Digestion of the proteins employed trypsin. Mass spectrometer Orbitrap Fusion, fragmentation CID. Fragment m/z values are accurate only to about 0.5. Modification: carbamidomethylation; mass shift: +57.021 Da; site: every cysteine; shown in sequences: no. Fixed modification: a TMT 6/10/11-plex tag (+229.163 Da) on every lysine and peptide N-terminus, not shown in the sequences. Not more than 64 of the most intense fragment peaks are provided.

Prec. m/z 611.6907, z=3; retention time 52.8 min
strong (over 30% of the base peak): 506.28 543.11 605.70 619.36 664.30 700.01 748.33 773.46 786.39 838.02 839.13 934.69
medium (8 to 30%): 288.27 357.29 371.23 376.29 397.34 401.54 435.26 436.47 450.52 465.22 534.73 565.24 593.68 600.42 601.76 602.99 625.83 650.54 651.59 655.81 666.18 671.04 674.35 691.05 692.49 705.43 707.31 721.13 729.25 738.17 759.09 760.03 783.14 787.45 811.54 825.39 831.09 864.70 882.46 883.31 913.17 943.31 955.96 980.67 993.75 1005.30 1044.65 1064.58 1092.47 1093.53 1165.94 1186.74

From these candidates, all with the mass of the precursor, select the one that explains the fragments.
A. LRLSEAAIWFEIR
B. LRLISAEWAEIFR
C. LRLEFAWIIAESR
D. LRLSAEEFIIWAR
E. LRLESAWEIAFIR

The answer is LRLESAWEIAFIR, option E. Matches among the b and y ions: 5 for A, 3 for B, 4 for C, 2 for D and 14 for E.

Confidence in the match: secure, 99%
Labelled peaks: 700.01 b10++, 664.30 b9++, 773.46 b11++, 506.28 y4, 619.36 y5, 605.70 precursor-H2O+++, 748.33 y6, 543.11 b7++, 934.69 y7, 371.23 b4++, 288.27 y2, 450.52 b6++, 1092.47 y9, 691.05 b10-H2O++, 811.54 b5-NH3, 435.26 y3